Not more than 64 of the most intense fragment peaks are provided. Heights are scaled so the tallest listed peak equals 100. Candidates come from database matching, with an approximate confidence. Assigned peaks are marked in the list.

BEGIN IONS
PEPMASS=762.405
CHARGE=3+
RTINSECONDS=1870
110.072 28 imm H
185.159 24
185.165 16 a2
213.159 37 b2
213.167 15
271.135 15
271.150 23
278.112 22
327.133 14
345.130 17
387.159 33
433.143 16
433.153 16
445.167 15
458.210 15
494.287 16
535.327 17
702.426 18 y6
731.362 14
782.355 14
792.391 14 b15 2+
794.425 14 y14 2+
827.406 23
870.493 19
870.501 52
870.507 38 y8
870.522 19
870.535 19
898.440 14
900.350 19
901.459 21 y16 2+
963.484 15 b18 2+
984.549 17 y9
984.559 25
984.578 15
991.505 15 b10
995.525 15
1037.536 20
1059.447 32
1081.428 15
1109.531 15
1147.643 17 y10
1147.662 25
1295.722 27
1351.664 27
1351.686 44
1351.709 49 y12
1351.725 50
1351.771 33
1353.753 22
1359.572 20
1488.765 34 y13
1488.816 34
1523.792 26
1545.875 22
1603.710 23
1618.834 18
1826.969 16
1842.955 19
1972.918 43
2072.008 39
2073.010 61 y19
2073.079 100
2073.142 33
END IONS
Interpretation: VIVDGDVVHGFYNPAVSRIVE
Certainty: secure, 99%
Modifications: none
Formula: C104H161N27O31
Monoisotopic mass: 2284.1852 Da
Matched intensity: 25%
Stretches of unproven order: V1-I2, V3-G5, D6-V7, P14-A15, V16-R18, I19-E21

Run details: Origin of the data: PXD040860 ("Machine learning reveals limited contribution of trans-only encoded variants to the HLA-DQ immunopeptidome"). Organism of origin: Homo sapiens. Conditions of this sample: run type: fraction series; strain: IHW09075; material: HLA-homozygous B lymphoblastoid cells; medium: RPMI with 15% fetal bovine serum and sodium pyruvate; extract: HLA-DQ-bound peptides (SPVL3 antibody affinity eluate); fraction: RP-HPLC fraction 23. No protease was used to prepare these peptides. The mass spectrometer used for acquisition was TripleTOF 5600.